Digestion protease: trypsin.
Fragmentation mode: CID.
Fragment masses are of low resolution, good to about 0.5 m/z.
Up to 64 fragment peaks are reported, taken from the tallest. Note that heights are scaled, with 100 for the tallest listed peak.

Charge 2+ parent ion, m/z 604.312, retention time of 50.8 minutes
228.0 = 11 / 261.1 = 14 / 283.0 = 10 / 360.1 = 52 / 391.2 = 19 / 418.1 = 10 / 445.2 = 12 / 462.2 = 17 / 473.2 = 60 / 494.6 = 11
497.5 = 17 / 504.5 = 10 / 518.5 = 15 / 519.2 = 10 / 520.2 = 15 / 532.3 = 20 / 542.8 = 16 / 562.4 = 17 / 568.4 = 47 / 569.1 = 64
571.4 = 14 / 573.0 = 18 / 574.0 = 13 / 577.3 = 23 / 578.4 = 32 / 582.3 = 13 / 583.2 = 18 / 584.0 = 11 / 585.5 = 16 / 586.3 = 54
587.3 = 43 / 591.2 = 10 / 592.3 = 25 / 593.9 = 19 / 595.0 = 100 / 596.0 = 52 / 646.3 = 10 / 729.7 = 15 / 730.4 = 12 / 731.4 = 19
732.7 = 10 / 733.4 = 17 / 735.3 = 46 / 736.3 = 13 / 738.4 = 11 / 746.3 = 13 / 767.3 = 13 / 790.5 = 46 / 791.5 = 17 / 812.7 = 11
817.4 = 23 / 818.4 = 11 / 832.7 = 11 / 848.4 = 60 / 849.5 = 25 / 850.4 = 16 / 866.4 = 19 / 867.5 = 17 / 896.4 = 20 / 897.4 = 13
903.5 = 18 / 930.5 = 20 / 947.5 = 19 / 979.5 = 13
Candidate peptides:
1. SGC[Carbamidomethyl]LGSAIAIMK - very strong, 99%
PTMs: carbamidomethylation on C3; Calculated monoisotopic mass: 1206.6101 Da; Matched intensity: 26%; Order taken from the database: S1-G2, A7-I8, M11-K12
Explained peaks: 391.2 y3 +IMK, 462.2 y4 +A, 646.3 y6 +AI, 733.4 y7 +S, 790.5 y8 +G, 903.5 y9 +L, 532.3 y10^2 +C[Carbamidomethyl], 418.1 b4, 562.4 b6 +GS, 746.3 b8 +AI, 817.4 b9 +A, 930.5 b10 +I, 445.2 y4-NH3, 595.0 precursor-H2O^2, 791.5 y8 13C, 818.4 b9 13C